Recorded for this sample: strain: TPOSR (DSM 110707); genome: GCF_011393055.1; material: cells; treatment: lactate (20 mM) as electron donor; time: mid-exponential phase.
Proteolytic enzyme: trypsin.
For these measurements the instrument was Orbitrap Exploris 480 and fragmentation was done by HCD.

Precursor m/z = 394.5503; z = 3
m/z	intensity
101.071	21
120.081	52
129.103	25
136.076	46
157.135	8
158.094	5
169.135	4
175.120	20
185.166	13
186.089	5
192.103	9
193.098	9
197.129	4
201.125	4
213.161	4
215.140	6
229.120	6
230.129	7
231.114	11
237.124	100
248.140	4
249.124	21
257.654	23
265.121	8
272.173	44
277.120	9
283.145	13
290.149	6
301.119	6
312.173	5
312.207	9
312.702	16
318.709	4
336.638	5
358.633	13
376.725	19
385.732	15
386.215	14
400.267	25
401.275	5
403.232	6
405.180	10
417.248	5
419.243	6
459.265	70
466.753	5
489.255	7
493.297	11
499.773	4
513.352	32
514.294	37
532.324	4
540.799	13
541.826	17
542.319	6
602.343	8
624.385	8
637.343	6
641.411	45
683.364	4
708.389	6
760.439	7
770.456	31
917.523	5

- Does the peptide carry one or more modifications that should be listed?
  The answer is no.

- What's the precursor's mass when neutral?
  Evaluating 3 × (m/z − 1.00728) gives 1180.629 Da.

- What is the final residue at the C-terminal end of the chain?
  Arginine, i.e. R.

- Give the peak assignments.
  237.12: a2 | 459.27: y7(2+) | 120.08: imm F | 136.08: imm Y | 641.41: y5 | 272.17: y2 | 513.35: y4 | 770.46: y6 | 400.27: y3 | 249.12: internal FE-28 | 101.07: imm Q | 175.12: y1 | 376.73: y6-18(2+) | 385.73: y6(2+) | 540.80: y8(2+) | 405.18: internal FEQ | 277.12: internal FE | 624.39: y5-17 | 265.12: b2 | 158.09: y1-17 | 917.52: y7

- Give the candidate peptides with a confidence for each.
  TYFEQLKPR, 0.99

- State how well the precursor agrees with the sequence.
  The mass error is +4.2 ppm, as the calculated m/z is 394.5486.

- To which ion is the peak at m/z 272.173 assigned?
  The peak at m/z 272.173 comes from y2, that is, the last 2 residues (PR), charge 1+.

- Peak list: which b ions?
  b2.

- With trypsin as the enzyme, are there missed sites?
  There are none.